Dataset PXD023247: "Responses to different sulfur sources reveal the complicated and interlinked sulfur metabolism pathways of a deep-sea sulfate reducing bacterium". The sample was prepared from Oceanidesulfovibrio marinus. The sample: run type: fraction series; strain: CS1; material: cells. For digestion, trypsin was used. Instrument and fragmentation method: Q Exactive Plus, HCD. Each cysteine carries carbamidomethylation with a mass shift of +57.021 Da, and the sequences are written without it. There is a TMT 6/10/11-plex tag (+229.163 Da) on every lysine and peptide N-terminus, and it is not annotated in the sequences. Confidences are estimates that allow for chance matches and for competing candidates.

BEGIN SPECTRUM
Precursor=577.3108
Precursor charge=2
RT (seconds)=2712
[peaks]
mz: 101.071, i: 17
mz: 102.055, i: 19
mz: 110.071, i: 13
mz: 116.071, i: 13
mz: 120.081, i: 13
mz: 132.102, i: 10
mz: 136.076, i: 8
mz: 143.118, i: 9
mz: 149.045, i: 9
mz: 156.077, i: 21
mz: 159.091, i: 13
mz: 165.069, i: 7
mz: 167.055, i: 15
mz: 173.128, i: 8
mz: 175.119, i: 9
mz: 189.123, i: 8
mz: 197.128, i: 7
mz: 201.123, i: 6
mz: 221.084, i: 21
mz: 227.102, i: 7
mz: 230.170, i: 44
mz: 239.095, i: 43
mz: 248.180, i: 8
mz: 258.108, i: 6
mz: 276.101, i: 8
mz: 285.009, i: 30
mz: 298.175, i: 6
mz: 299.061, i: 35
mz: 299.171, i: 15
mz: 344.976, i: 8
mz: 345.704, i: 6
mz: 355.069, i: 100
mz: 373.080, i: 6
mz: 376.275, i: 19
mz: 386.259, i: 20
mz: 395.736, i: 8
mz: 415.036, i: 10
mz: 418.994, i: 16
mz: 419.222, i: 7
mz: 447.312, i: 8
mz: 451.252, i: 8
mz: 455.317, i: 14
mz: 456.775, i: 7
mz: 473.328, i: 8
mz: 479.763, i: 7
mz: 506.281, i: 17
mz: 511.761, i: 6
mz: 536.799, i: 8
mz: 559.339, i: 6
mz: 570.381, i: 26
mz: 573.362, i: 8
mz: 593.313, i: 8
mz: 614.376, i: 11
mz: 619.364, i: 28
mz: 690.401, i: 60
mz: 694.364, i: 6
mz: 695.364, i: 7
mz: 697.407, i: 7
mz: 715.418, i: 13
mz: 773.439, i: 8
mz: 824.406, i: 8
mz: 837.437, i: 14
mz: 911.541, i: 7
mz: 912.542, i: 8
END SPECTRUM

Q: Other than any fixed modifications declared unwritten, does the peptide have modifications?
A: Yes (oxidation on M5).

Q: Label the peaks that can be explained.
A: y1 +I = 132.10, y2 +G = 189.12, b2 +FE = 506.28, b3 +L = 619.36, b4 +A = 690.40, b5 +M(+15.99) = 837.44, y3-H2O = 299.17, b5-CH4SO = 773.44, immonium Q = 101.07, immonium E = 102.06, immonium F = 120.08, cleaved tag = 230.17

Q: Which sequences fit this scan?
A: FELAM(+15.99)QGI
How sure: 99%

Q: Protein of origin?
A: Peptidase M48 (E8L03_08090, A0ABX6NH11), residues 294 to 301 (shared; other genes: 1).

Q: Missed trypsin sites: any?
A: None were missed.